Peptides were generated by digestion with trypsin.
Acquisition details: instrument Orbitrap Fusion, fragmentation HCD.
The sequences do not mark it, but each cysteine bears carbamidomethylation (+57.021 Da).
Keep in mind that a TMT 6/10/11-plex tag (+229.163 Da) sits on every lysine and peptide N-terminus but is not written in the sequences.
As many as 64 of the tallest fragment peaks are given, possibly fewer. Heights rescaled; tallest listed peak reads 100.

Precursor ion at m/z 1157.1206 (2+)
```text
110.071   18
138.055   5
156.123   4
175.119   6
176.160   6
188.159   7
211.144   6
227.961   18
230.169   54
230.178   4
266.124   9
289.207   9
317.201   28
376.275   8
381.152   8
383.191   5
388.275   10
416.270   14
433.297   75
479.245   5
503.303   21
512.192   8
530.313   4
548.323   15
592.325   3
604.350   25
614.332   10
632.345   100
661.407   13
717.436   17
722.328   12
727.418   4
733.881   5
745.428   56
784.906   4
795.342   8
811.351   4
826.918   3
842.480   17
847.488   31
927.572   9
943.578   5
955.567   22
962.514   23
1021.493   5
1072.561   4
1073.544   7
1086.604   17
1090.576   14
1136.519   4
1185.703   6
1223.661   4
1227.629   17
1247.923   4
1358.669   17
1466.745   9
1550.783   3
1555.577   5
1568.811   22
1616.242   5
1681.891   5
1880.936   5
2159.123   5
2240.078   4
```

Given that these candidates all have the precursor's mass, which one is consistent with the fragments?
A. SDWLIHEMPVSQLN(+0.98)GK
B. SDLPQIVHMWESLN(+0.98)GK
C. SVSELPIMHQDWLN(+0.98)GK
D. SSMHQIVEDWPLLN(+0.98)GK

C, that is, SVSELPIMHQDWLN(+0.98)GK. Matches among the b and y ions: 7 for A, 7 for B, 25 for C and 7 for D.

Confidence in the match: confident
Peak labels: 110.07 immonium H, 211.14 internal LP, 230.17 whole tag, 266.12 internal HQ, 289.21 a1, 317.20 b1, 376.28 y1, 381.15 internal HQD, 388.28 a2, 416.27 b2, 433.30 y2, 479.25 internal PIMH, 503.30 b3, 512.19 internal MHQD, 530.31 y3-H2O, 548.32 y3, 604.35 a4, 614.33 b4-H2O, 632.35 b4, 661.41 y4, 717.44 a5, 722.33 internal PIMHQD, 727.42 b5-H2O, 733.88 b11++, 745.43 b5, 784.91 y11++, 826.92 b12++, 842.48 b6, 847.49 y5, 927.57 a7, 955.57 b7, 962.51 y6, 1072.56 y7-H2O, 1073.54 y7-NH3, 1086.60 b8, 1090.58 y7, 1223.66 b9, 1227.63 y8, 1358.67 y9, 1466.75 b11, 1550.78 y11-H2O, 1568.81 y11, 1681.89 y12, 1880.94 b14